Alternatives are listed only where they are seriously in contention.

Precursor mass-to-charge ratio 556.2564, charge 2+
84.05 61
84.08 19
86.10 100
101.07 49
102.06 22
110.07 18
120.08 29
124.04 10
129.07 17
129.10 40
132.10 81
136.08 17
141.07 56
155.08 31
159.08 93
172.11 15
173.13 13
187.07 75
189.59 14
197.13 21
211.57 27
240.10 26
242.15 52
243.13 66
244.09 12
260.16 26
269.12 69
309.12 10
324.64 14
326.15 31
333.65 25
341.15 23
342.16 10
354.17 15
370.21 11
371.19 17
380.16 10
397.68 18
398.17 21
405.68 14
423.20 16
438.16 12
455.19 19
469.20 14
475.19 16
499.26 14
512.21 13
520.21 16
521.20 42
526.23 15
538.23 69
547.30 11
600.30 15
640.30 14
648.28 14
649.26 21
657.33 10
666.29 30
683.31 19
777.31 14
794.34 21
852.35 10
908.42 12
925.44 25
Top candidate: GEPGNGPDQQL
How sure: confident
Formula: C45H70N14O19
Mass error: +3.7 ppm
Bonds covered: 6 of 10
Protein: Ataxin-7-like protein 3B (ATXN7L3B, Q96GX2)
Species: Homo sapiens
Peak annotations: 86.10: immonium L/I, 159.08: a2, 132.10: y1, 187.07: b2, 538.23: internal PGNGPD, 269.12: internal PGN, 243.13: y2-NH3, 84.05: immonium E-H2O, 242.15: y2-H2O, 101.07: immonium Q, 326.15: internal PGNG, 260.16: y2, 925.44: y9, 341.15: b4, 102.06: immonium E, 398.17: internal EPGN, 455.19: b5, 371.19: y3-NH3, 423.20: internal PGNGP, 600.30: y5, 640.30: y6-NH3, 469.20: internal PDQQ, 512.21: b6, 908.42: y9-NH3, 438.16: b5-NH3, 370.21: y3-H2O, 657.33: y6, 852.35: b9

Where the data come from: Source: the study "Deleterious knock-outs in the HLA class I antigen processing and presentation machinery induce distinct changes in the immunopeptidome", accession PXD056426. The sample was sourced from Homo sapiens. Sample conditions: strain: HAP1; material: cultured cells; extract: HLA class I immunopeptides (W6/32 immunoprecipitation). Peptides analyzed as is, no protease digest. Fragmentation by HCD; spectra measured on Q Exactive HF.